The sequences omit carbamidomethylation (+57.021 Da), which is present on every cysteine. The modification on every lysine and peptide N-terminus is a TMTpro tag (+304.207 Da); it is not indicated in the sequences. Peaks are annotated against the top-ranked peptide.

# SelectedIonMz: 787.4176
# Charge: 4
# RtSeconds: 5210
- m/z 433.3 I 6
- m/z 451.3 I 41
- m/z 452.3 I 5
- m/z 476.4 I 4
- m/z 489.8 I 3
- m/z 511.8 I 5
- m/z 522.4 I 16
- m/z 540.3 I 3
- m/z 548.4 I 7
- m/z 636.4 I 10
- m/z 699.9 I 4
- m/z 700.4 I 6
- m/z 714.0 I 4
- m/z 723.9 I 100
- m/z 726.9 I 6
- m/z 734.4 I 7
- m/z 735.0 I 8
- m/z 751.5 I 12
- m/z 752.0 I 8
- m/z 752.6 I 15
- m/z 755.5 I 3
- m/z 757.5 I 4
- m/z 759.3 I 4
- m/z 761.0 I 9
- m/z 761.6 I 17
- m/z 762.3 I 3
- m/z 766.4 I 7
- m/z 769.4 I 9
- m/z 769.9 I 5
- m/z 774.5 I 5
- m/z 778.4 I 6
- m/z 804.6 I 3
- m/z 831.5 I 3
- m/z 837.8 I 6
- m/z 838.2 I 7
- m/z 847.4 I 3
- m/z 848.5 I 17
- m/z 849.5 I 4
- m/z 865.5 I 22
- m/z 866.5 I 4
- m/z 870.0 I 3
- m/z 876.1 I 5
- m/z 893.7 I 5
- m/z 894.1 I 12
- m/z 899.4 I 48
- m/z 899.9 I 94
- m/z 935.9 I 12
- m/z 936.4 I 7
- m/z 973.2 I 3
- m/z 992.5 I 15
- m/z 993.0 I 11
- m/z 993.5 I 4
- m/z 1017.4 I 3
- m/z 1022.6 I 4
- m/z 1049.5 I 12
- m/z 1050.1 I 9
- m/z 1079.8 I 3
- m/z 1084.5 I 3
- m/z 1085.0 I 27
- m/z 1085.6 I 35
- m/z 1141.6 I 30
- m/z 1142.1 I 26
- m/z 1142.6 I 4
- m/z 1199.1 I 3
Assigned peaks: y1 +K at 451.3, y2 +A at 522.4, y3 +N at 636.4, y4 +D at 751.5, y5 +N at 865.5, y6^2+ +I at 489.8, b5 at 804.6, b7 +FA at 1022.6, b8 +G at 1079.8, b15^2+ at 935.9, b16^2+ +L at 992.5, b18^2+ +NA at 1085.0, b19^2+ +I at 1141.6, y4-17 at 734.4, y5-17 at 848.5, b17^2+ or y7 at 1049.5, y1 iso1 at 452.3, y5-17 iso1 at 849.5, y5 iso1 at 866.5
Assignment: EVTIGFAGPQADHGWLNAINDNAK, probability 99%
Modified residues: only the fixed ones | Elemental formula: C128[13C]14H218N34[15N]4O42 | Precursor error: -0.9 ppm | Share of listed intensity explained: 31% | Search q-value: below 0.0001 | Protein: Ribose ABC transporter, periplasmic ribose-binding protein RbsB (KY5_6928, A0A291QKB2) | Residues: 51-74 | Taxon: Streptomyces formicae | Precursor neutral mass: 3145.641 Da | Order taken from the database: E1-G5, F6-A7, P9-W15, N17-A18

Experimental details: Sample from Streptomyces formicae. The sample: material: whole-cell biomass; medium: SFM agar; time: 5 days growth. Digestion: trypsin. Instrument = Orbitrap Eclipse; fragmentation = CID. MS2 resolution: low (0.5 m/z tolerance).